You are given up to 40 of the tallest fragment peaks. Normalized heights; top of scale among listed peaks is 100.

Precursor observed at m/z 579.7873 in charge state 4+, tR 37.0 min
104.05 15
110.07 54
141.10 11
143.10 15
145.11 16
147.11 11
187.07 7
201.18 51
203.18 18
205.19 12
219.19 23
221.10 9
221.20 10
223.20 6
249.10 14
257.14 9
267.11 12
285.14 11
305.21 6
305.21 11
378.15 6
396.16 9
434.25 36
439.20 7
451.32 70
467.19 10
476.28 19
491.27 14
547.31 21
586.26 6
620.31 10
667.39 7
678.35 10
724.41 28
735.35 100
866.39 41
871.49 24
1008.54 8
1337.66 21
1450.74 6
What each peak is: y(1) = 451.32, y(3) = 667.39, y(4) = 724.41, y(5) = 871.49, y(6) = 1008.54, y(9) = 1337.66, y(10) = 1450.74, b(1) = 434.25, b(2) = 491.27, b(3) = 620.31, b(4) = 735.35, b(5) = 866.39, int EH-H2O = 249.10, int EH = 267.11, int HF = 285.14, int AEEH = 467.19, immonium M = 104.05, immonium H = 110.07, cleaved tag = 305.21
Matches:
* (itraq8)-EGEDMIAEEHFGSEK(itraq8)	0.99
Elemental formula: C85[13C]14H154N24[15N]2O35S
Monoisotopic mass: 2315.1201 Da
Intensity explained: 64%
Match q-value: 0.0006
Protein match: Spectrin beta chain, non-erythrocytic 1 (SPTBN1, Q01082)
Position in protein: 700-714
Taxon: Homo sapiens
Neutral mass: 2315.120 Da
Order taken from the database: A7-E9, S13-E14

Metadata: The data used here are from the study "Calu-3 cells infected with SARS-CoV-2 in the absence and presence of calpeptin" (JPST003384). Derived from Homo sapiens. Recorded for this sample: strain: Calu-3; material: cells. Digest: trypsin. Instrument = TripleTOF 5600.